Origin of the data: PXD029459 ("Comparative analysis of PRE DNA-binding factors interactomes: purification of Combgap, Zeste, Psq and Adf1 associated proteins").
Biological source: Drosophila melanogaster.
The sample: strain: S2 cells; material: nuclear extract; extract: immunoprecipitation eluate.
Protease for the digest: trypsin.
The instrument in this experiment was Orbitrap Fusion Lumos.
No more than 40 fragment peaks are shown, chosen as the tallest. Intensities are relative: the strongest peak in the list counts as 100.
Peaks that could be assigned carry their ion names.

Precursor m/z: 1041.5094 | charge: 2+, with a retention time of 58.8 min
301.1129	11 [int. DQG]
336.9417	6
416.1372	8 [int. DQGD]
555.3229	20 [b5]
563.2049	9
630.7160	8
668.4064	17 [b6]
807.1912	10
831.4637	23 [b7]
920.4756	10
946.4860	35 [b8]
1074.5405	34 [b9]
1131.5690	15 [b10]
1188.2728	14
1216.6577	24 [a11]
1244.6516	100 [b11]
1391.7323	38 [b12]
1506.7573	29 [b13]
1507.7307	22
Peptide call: RVVAELYDQGIFDQGDLSG (prob. 0.99)
Modifications: none
Elemental formula: C91H140N24O32
Theoretical neutral mass: 2081.0065 Da
Mass error: -1.1 ppm
Intensity explained: 82%
Order not fixed by the main ion series: R1-E5, Q14-G19